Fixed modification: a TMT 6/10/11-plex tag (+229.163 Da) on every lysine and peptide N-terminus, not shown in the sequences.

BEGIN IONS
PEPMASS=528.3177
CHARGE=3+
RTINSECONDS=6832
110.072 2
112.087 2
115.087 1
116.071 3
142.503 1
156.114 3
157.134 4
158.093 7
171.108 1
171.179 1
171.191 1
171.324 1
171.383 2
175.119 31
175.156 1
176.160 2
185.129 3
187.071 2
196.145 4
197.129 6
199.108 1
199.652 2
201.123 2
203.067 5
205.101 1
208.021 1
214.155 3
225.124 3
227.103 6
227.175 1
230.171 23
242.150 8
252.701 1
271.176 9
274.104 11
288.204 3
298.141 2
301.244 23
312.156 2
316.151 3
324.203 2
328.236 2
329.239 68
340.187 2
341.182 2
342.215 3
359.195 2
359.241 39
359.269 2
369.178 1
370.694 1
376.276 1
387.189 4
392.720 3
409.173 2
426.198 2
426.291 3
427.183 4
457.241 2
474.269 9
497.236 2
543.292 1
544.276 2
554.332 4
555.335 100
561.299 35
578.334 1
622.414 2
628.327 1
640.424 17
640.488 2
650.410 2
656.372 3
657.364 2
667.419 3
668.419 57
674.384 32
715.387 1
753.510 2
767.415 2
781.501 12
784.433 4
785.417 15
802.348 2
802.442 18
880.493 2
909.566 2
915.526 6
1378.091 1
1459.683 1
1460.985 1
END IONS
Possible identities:
#1 VPEILQLSDALR - 0.99
Modified residues: only the fixed ones; Calculated monoisotopic mass: 1581.9293 Da; Mass error: +1.2 ppm; Explained intensity: 87%; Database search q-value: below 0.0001; Neutral mass: 1581.931 Da; Order not fixed by the main ion series: none
Ions assigned: 112.09 = imm R-NH3, 157.13 = internal AL-CO, 158.09 = y1-NH3, 175.12 = y1, 185.13 = internal AL, 187.07 = internal DA, 199.11 = internal PE-CO, 201.12 = internal LS, 203.07 = internal SD, 214.16 = internal LQ-CO, 227.10 = internal PE, 227.18 = internal IL, 230.17 = intact tag, 242.15 = internal LQ, 271.18 = y2-NH3, 274.10 = internal SDA, 288.20 = y2, 298.14 = internal LSD-H2O, 301.24 = a1, 316.15 = internal LSD, 329.24 = b1, 340.19 = internal PEI, 342.22 = y3-NH3, 359.24 = y3, 387.19 = internal LSDA, 392.72 = y7-H2O^2, 426.29 = b2, 457.24 = y4-NH3, 474.27 = y4, 543.29 = y5-H2O, 544.28 = y5-NH3, 555.34 = b3, 561.30 = y5, 640.42 = a4, 650.41 = b4-H2O, 656.37 = y6-H2O, 657.36 = y6-NH3, 668.42 = b4, 674.38 = y6, 753.51 = a5, 781.50 = b5, 784.43 = y7-H2O, 785.42 = y7-NH3, 802.44 = y7, 909.57 = b6, 915.53 = y8

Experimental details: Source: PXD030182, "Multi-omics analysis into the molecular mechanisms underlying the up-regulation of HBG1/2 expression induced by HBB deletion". The biological source of the sample is Homo sapiens. Recorded for this sample: strain: HUDEP2; material: cells; mixed conditions: wild type and HBB knockout. The protein sample was treated with trypsin for digestion. Run on LTQ Orbitrap, fragmented with HCD.